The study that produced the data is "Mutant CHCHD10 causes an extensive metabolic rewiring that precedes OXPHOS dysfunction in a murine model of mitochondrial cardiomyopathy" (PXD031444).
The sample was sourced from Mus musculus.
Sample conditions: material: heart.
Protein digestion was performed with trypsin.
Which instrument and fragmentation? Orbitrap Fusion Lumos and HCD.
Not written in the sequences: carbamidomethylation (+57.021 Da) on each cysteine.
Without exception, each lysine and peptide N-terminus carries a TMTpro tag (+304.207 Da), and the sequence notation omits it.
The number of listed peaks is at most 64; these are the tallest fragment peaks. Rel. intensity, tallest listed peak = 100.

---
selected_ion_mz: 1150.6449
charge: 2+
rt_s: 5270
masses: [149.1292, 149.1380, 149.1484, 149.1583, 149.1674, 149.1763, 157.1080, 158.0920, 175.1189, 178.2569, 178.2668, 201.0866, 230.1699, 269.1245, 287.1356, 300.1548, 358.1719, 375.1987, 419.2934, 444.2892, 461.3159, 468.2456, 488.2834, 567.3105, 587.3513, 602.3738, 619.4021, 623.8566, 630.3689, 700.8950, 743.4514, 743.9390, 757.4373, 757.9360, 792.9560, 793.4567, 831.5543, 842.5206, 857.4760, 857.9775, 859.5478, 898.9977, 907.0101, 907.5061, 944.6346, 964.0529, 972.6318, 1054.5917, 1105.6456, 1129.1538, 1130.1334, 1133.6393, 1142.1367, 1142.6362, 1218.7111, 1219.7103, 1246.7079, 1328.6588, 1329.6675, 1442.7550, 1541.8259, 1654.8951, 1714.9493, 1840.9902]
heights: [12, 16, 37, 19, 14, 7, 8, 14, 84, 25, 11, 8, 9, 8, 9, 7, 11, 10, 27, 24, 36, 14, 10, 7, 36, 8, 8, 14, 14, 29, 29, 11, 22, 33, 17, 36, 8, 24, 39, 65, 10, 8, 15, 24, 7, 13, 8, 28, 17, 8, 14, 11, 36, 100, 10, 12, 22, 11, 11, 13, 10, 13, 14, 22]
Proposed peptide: RWLVLCNPGLAEVIAER
Conf.: firm, 99%
PTMs: only the fixed ones
Elemental formula: C97[13C]7H171N27[15N]2O27S
Theoretical neutral mass: 2299.2795 Da
Backbone bonds with an ion: 11 of 16
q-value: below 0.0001
Source protein: Glycogen phosphorylase, muscle form (Pygm, Q9WUB3)
Position in protein: 491-507
Neutral mass: 2299.275 Da
Interpreted peaks: 157.1080 -> y1-18; 158.0920 -> y1-17; 175.1189 -> y1; 201.0866 -> internal-AE; 269.1245 -> internal-NPG; 287.1356 -> y2-17; 300.1548 -> internal-AEV; 358.1719 -> y3-17; 375.1987 -> y3; 461.3159 -> b1; 468.2456 -> internal-PGLAE; 488.2834 -> y4; 567.3105 -> internal-PGLAEV; 587.3513 -> y5; 619.4021 -> a2; 630.3689 -> b2-17; 700.8950 -> b9^2; 743.4514 -> b3-17; 757.4373 -> b10^2; 757.9360 -> b10^2 isotope; 792.9560 -> b11^2; 831.5543 -> a4; 842.5206 -> b4-17; 857.4760 -> b12^2; 857.9775 -> b12^2 isotope; 859.5478 -> b4; 907.0101 -> b13^2; 907.5061 -> b13^2 isotope; 944.6346 -> a5; 972.6318 -> b5; 1054.5917 -> y10; 1142.1367 -> precursor-17^2; 1218.7111 -> a7; 1219.7103 -> a7 isotope; 1246.7079 -> b7; 1328.6588 -> y12; 1329.6675 -> y12 isotope